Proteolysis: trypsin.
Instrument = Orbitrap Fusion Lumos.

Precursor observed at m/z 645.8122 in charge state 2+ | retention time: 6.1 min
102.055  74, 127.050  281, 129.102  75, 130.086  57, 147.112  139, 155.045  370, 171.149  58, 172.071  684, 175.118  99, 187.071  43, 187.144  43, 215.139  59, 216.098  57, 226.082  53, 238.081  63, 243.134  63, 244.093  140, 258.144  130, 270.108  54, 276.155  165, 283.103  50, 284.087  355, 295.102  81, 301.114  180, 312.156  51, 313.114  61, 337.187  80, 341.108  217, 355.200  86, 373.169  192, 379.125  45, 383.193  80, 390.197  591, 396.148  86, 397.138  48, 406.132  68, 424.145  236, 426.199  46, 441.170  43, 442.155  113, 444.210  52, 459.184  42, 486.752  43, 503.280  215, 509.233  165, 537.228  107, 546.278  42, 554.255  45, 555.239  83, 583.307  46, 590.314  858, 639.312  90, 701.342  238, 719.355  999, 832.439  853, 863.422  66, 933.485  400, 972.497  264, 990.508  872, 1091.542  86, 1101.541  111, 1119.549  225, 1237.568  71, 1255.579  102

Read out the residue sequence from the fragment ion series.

The 2+ precursor at m/z 645.8122 corresponds to a neutral mass of 1289.610 Da.

In the y series, reading runs from the C-terminus and begins at water plus a proton (19.018):
y1 147.112: +128.094 = K
y2 276.155: +129.043 = E
y3 390.197: +114.042 = N
y4 503.280: +113.083 = L/I
y5 590.314: +87.034 = S
y6 719.355: +129.041 = E
y7 832.439: +113.084 = L/I
y8 933.485: +101.046 = T
y9 990.508: +57.023 = G
y10 1119.549: +129.041 = E
From the last y ion up to MH+: 171.07 = a mass that would fit G + N

b ladder (N-terminus first), start = proton (1.007):
b2 172.071: +171.064 = a mass that would fit G + N
b3 301.114: +129.043 = E
b5 459.184: +158.070 = a mass that would fit A + S, or G + T

Reading, N- to C-terminus: [gap 171.064]EGTLESLNEK (unresolved stretches are given as masses). L stands for leucine or isoleucine, which have the same mass.

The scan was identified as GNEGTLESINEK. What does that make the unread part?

171.064: GN, 171.064 by calculation
Peptide mass: 1289.610 Da (calculated).

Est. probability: 99%
Ions assigned: [(102.055, "imm E"), (129.102, "y1-H2O"), (130.086, "y1-NH3"), (147.112, "y1"), (155.045, "b2-NH3"), (172.071, "b2"), (187.071, "int. EG"), (187.144, "int. TL-CO"), (215.139, "int. TL"), (216.098, "int. NE-CO"), (226.082, "int. NE-H2O"), (243.134, "int. LE"), (244.093, "int. NE"), (258.144, "y2-H2O"), (276.155, "y2"), (283.103, "b3-H2O"), (284.087, "b3-NH3"), (301.114, "b3"), (341.108, "b4-NH3"), (373.169, "y3-NH3"), (390.197, "y3"), (441.170, "b5-H2O"), (442.155, "b5-NH3"), (444.210, "int. ESIN"), (459.184, "b5"), (486.752, "y9-H2O^2+"), (503.280, "y4"), (554.255, "b6-H2O"), (555.239, "b6-NH3"), (590.314, "y5"), (701.342, "y6-H2O"), (719.355, "y6"), (832.439, "y7"), (933.485, "y8"), (972.497, "y9-H2O"), (990.508, "y9"), (1101.541, "y10-H2O"), (1119.549, "y10")]